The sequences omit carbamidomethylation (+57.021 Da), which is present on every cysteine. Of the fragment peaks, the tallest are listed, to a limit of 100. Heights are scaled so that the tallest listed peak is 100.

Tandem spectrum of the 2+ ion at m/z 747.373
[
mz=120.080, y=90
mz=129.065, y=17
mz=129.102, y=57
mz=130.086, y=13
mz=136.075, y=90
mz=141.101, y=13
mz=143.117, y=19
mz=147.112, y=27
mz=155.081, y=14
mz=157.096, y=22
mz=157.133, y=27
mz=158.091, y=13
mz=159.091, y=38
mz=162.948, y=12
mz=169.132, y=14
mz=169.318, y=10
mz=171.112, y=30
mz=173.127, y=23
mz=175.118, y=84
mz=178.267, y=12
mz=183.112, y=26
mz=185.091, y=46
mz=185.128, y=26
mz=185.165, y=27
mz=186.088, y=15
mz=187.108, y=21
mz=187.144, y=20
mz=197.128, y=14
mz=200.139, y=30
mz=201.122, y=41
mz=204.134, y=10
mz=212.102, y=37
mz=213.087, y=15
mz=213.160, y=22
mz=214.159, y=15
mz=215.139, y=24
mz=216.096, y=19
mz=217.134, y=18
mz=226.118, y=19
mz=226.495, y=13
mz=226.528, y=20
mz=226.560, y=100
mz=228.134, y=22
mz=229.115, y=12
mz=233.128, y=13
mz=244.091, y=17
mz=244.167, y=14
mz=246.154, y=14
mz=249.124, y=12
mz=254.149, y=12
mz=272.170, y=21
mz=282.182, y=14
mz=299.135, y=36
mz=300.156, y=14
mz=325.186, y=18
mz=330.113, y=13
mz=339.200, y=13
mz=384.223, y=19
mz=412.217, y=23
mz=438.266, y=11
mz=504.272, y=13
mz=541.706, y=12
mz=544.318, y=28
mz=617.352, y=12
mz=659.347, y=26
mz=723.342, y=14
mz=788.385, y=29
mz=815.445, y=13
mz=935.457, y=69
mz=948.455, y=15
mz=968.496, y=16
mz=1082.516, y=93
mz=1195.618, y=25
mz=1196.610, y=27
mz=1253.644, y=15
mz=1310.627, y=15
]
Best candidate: SPNIFFEDVAAQR (confidence 99%)
Molecular formula: C67H100N18O21
Calculated mass: 1492.7310 Da
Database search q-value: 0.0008
Precursor neutral mass: 1492.731 Da
Annotated peaks:
* 120.08 = Imm-F
* 157.10 = a(2)
* 158.09 = y(1)-NH3
* 175.12 = y(1)
* 185.09 = b(2)
* 299.14 = b(3)
* 325.19 = internal PNI
* 384.22 = a(4)
* 412.22 = b(4)
* 544.32 = y(5)
* 659.35 = y(6)
* 788.39 = y(7)
* 935.46 = y(8)
* 1082.52 = y(9)
* 1195.62 = y(10)

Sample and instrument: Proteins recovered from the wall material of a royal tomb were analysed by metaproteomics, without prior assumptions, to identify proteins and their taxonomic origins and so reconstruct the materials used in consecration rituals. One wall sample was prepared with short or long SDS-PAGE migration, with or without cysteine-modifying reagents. Experimental condition: material: tomb wall material. Proteins were subjected to digestion with trypsin. Measurements were performed with Orbitrap Exploris 480 as the instrument.